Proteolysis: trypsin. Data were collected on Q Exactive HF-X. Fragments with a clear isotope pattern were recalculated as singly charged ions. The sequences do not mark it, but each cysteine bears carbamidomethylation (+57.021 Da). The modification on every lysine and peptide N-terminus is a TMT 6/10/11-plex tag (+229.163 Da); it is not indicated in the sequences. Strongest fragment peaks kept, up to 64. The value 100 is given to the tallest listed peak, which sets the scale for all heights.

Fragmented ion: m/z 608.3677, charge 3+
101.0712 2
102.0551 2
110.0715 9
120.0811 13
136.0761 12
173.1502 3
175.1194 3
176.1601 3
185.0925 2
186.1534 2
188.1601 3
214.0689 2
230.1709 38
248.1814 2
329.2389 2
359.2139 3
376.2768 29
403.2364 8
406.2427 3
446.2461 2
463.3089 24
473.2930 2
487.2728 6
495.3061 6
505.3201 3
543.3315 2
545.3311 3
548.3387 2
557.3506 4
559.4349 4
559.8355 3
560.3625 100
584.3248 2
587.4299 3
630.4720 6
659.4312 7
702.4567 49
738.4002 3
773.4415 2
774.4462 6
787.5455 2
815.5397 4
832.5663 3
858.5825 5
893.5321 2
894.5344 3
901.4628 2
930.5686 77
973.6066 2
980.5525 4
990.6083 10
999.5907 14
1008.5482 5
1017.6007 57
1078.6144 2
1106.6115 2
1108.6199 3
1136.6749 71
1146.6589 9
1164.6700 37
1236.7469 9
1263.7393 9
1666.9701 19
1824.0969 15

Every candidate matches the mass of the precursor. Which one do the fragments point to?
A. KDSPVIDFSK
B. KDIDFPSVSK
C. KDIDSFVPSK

C, sequence KDIDSFVPSK.

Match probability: 0.99
Peak annotations: 120.08 (imm(F)), 185.09 (int(PS)), 230.17 (tag ion), 376.28 (y1), 463.31 (y2), 543.33 (y3-NH3), 559.43 (a1), 560.36 (y3), 587.43 (b1), 659.43 (y4), 702.46 (b2), 787.55 (a3), 815.54 (b3), 893.53 (y6), 930.57 (b4), 999.59 (b5-H2O), 1017.60 (b5), 1136.67 (a6), 1146.66 (b6-H2O), 1164.67 (b6), 1263.74 (b7)